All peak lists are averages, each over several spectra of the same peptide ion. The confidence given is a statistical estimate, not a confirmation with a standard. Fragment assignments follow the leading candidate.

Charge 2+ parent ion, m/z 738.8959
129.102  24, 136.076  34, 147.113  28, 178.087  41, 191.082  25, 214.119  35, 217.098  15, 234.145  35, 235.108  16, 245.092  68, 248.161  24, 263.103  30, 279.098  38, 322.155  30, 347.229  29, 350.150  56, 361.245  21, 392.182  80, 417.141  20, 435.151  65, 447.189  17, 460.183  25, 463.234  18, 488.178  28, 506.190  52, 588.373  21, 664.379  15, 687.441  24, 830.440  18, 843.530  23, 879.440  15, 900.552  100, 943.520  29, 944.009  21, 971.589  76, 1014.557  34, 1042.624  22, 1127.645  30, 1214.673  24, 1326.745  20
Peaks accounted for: b2 = 350.150 | y10 = 1014.557 | immonium Y = 136.076 | a2 = 322.155 | y11 = 1127.645 | y9 = 943.520 | y1 = 147.113 | y1-H2O = 129.102 | b3 = 463.234 | y8 = 830.440
Candidate sequences: {"YWLAIQQGDAALK": "probable"}
Explained intensity: 23%
From protein: Cellulose synthase operon protein C (bcsC, P37650)
Protein positions: 351-363
Organism: Escherichia coli
Order taken from the database: Y1-W2, Q6-L12

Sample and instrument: Sample organism: Escherichia coli. Fragmentation used: HCD.